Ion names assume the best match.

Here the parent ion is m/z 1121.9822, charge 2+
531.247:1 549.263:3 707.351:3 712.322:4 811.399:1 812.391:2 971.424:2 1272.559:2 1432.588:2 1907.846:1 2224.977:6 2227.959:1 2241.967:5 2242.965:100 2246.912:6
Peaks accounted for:
ion	m/z
b5-H2O	531.247
b5	549.263
y7	707.351
b6	712.322
b7	811.399
b8	971.424
y12	1272.559
y13	1432.588
precursor	2242.965
Suggested sequence: GYNTLYVC(cam)GTDEYGTATETK 90%
Modified residues: carbamidomethylation on C8; Elemental formula: C96H143N23O37S; Monoisotopic mass: 2241.9736 Da; Matched intensity: 85%; Bonds covered: 5 of 19; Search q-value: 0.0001; Protein: methionine--tRNA ligase (PDIGIT_LOCUS11859, A0A9W4UMK2); Position in protein: 53-72; Observed mass: 2241.950 Da; Residues whose order the peaks leave open: G1-L5, G9-Y13, G14-K20

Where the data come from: Sample organism: Periconia digitata. Recorded for this sample: strain: Y3 (CNCM I-4278); material: mycelium. The peptides come from proteins digested with trypsin. The experiment used timsTOF Pro as its mass spectrometer.